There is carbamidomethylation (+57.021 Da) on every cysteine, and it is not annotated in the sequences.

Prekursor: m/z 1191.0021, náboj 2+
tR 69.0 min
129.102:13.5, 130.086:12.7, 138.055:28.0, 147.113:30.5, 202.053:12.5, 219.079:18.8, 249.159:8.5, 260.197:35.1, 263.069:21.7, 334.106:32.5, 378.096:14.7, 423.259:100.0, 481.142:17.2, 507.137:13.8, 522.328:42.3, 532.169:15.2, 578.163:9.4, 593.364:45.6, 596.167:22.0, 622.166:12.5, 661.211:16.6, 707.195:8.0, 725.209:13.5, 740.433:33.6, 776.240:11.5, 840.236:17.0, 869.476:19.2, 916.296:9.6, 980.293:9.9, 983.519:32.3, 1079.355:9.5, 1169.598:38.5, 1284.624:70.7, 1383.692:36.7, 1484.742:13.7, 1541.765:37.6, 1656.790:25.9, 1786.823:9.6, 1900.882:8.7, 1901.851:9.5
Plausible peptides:
- AM(ox)DM(ox)DEDGTVDWNEFAVYLK (very high)
Explained intensity: 89% | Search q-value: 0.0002
Annotation:
423.259  y3+
1284.624  y10+
593.364  y5+
522.328  y4+
1169.598  y9+
1541.765  y13+
1383.692  y11+
260.197  y2+
740.433  y6+
334.106  b3+
983.519  y8+
147.113  y1+
1656.790  y14+
596.167  b5+
263.069  int(M(ox)D)
869.476  y7+
219.079  b2+
481.142  b4+
840.236  b7+
661.211  b6-CH4SO+
532.169  b5-CH4SO+
378.096  int(DM(ox)D)
507.137  int(DM(ox)DE)
1484.742  y12+
725.209  b6+
129.102  y1-H2O+
130.086  y1-NH3+
776.240  b7-CH4SO+
980.293  b9-H2O+
1079.355  b10-H2O+
578.163  b5-H2O+
707.195  b6-H2O+

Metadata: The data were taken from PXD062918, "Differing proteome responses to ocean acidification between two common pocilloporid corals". The sample is from Stylophora pistillata. The study asks how two pocilloporid corals, Stylophora pistillata and Pocillopora damicornis, adjust their proteomes to ocean acidification. Colonies were kept for about two months in seawater at control (~480 ppm), moderate (~940 ppm) or high (~2800 ppm) pCO2, and whole-body tissue was analysed by label-free quantitative proteomics with three or more replicates per species and treatment. The sample: material: whole body tissue; treatment: seawater pCO2 ~940 ppm; time: 62 days; medium: seawater at 28 C; method: Q Exactive HF, label-free. The digest was prepared with trypsin. Dissociation method: HCD.